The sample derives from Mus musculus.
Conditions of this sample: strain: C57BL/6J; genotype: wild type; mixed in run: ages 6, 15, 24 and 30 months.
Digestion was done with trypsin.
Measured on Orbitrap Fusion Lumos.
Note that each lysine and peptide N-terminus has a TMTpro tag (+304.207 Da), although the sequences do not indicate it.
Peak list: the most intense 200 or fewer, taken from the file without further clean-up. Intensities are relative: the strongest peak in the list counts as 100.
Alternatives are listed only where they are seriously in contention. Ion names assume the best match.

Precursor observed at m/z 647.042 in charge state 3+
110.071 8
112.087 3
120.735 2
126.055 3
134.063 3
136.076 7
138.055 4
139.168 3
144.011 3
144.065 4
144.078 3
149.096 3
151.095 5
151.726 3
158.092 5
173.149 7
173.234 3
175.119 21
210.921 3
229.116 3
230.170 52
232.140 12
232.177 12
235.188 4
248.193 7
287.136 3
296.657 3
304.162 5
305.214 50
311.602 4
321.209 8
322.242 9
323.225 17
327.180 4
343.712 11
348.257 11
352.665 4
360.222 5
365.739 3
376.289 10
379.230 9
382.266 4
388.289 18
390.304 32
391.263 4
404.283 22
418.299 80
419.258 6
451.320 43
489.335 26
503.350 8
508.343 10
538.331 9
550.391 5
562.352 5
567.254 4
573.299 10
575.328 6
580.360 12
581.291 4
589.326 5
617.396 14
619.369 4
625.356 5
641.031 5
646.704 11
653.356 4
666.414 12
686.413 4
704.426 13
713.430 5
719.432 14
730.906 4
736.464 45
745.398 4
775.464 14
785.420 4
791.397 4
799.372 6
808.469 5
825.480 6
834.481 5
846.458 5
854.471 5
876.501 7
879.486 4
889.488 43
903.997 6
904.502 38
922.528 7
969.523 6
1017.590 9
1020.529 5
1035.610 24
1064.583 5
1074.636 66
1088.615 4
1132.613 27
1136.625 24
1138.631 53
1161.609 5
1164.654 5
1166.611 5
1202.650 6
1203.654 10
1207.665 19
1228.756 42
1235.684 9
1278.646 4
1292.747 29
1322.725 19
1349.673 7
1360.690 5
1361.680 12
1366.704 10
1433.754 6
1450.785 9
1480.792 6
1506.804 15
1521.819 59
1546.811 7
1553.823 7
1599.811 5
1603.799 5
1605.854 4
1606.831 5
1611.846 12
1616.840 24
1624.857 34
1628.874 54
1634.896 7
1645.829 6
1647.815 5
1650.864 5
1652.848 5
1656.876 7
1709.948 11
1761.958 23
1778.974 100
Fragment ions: 112.087 is Imm-R-NH3, 287.136 is internal AQS, 305.214 is tag ion, 360.222 is y3-NH3²⁺, 390.304 is a1, 418.299 is b1, 451.320 is y1, 489.335 is b2, 562.352 is y2-H2O, 580.360 is y2, 617.396 is b3, 653.356 is y9-NH3²⁺, 686.413 is b4-H2O, 704.426 is b4, 719.432 is y3-NH3, 736.464 is y3, 775.464 is b5, 904.502 is b6, 922.528 is y5, 1017.590 is b7, 1035.610 is y6, 1164.654 is y7, 1203.654 is b9, 1235.684 is y8, 1322.725 is y9, 1433.754 is y10-NH3, 1450.785 is y10, 1521.819 is y11
Interpretation: IAQSAELADREK [0.99]
Formula: C71[13C]14H145N19[15N]4O27
Monoisotopic mass: 1938.1031 Da
Explained intensity: 31%
Bond coverage: 10 of 11
Taxon: Mus musculus